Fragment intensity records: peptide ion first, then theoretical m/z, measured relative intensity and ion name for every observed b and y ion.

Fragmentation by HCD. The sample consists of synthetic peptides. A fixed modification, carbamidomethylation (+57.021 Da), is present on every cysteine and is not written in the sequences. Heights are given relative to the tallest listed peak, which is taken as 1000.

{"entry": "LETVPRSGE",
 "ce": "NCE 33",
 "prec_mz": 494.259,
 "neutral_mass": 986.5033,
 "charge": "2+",
 "peak_list": [[243.13, 330, "b2"], [273.14, 40, "y5 2+"], [344.18, 100, "b3"], [448.22, 20, "y4"], [545.27, 870, "y5"], [644.34, 180, "y6"], [745.38, 1000, "y7"], [874.43, 190, "y8"]]}

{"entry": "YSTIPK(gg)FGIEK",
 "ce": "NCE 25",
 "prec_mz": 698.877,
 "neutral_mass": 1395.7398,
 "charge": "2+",
 "peak_list": [[147.11, 10, "y1"], [251.10, 30, "b2"], [276.16, 10, "y2"], [352.15, 100, "b3"], [446.26, 20, "y4"], [465.23, 60, "b4"], [466.76, 230, "y7 2+"], [523.31, 50, "y8 2+"], [573.83, 30, "y9 2+"], [593.33, 30, "y5"], [617.35, 30, "y10 2+"], [804.43, 10, "b6"], [835.47, 20, "y6"], [932.52, 1000, "y7"], [1045.60, 70, "y8"], [1146.65, 50, "y9"], [1233.68, 20, "y10"]]}

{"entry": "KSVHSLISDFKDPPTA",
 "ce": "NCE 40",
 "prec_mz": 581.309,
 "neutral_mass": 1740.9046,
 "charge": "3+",
 "peak_list": [[191.10, 100, "y2"], [216.13, 20, "b2"], [226.63, 100, "b4 2+"], [270.15, 250, "b5 2+"], [288.16, 330, "y3"], [315.20, 30, "b3"], [326.69, 130, "b6 2+"], [383.23, 30, "b7 2+"], [385.21, 1000, "y4"], [452.26, 220, "b4"], [484.26, 30, "b9 2+"], [500.24, 30, "y5"], [539.29, 250, "b5"], [628.33, 50, "y6"], [652.38, 250, "b6"], [679.36, 50, "b12 2+"], [727.89, 60, "b13 2+"], [765.46, 80, "b7"], [775.40, 60, "y7"], [890.43, 30, "y8"], [967.52, 70, "b9"], [977.46, 30, "y9"], [1114.59, 60, "b10"]]}